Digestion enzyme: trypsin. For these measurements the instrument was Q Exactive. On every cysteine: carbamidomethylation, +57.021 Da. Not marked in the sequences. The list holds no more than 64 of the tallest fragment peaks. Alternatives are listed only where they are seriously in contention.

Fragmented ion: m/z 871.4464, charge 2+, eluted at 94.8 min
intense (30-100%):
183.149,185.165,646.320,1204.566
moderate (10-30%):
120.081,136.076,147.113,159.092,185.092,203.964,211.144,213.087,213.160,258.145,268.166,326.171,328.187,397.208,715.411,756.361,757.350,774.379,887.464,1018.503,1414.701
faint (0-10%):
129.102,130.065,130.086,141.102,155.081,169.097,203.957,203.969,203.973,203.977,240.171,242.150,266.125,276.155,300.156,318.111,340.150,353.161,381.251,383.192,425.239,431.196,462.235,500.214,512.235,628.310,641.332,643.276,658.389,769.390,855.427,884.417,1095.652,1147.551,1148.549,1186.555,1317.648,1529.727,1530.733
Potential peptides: {"LVDPLGEMLQPSWEK": 0.99}
Calculated mass: 1740.8757 Da; Precursor error: +1.5 ppm; Share of listed intensity explained: 80%; Backbone bonds with an ion: 12 of 14; Observed mass: 1740.878 Da; Order not shown by the fragments: L1-V2, P11-S12
Assigned peaks:
mz,ion
147.113,y1 +K
276.155,y2 +E
462.235,y3 +W
646.320,y5 +PS
774.379,y6 +Q
887.464,y7 +L
1018.503,y8 +M
1147.551,y9 +E
1204.566,y10 +G
1317.648,y11 +L
1414.701,y12 +P
1529.727,y13 +D
213.160,b2 +LV
328.187,b3 +D
425.239,b4 +P
855.427,b8
129.102,y1-H2O
130.086,y1-NH3
258.145,y2-H2O
628.310,y5-H2O
756.361,y6-H2O
757.350,y6-NH3
1186.555,y10-H2O
185.165,a2
183.149,int. PL-CO
185.092,int. PS
211.144,int. PL
213.087,int. DP
242.150,int. LQ
268.166,int. PLG
300.156,int. LGE
318.111,int. GEM
326.171,int. DPL
383.192,int. DPLG
397.208,int. PLGE
431.196,int. LGEM
500.214,int. PSWE
641.332,int. PLGEML
159.092,immonium W
1148.549,y9 M+1